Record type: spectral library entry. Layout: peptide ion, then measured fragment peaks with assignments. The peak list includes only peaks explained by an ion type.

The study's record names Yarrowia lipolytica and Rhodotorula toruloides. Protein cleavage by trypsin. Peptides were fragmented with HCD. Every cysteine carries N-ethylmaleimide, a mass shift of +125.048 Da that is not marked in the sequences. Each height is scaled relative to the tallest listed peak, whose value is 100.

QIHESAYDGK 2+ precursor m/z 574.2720
110.070 13 imm H | 129.101 11 y1-H2O | 147.112 9 y1 | 204.133 50 y2 | 214.154 22 a2 | 224.138 12 b2-H2O
267.108 7 HE internal | 319.160 27 y3 | 361.197 8 b3-H2O | 362.181 14 b3-NH3 | 379.208 7 b3 | 453.700 46 y8++
482.222 9 y4 | 491.224 10 b4-NH3 | 510.242 7 y9++ | 553.260 7 y5 | 565.265 100 prec-H2O++ | 565.759 94 prec-NH3++
578.259 7 b5-NH3 | 640.292 20 y6 | 649.293 7 b6-NH3 | 769.334 23 y7 | 811.371 6 b7-H2O | 888.385 7 y8-H2O
906.393 40 y8 | 926.399 16 b8-H2O | 927.385 13 b8-NH3
Reliability: 99%

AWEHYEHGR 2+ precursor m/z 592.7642
110.071 35 imm H | 230.129 26 a2 | 258.123 45 b2 | 369.197 24 y3 | 399.686 100 y6++ | 455.202 31 y7-H2O++
464.209 41 y7++ | 498.245 35 y4 | 557.247 35 y8++ | 583.765 52 prec-H2O++ | 661.307 88 y5 | 798.363 78 y6
927.415 44 y7
Reliability: 99%

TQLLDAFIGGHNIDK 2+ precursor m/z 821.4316
120.080 10 imm F | 147.111 11 y1 | 230.112 100 b2 | 262.139 16 y2 | 343.196 69 b3 | 456.284 8 b4
489.269 9 y4 | 571.309 8 b5 | 683.342 12 y6 | 706.880 33 y13++ | 740.367 65 y7 | 812.427 13 prec-H2O++
812.905 8 prec-NH3++ | 853.449 39 y8 | 1000.521 51 y9 | 1071.554 41 y10 | 1153.589 8 b11 | 1186.580 83 y11
1299.664 58 y12 | 1412.748 50 y13
Reliability: 99%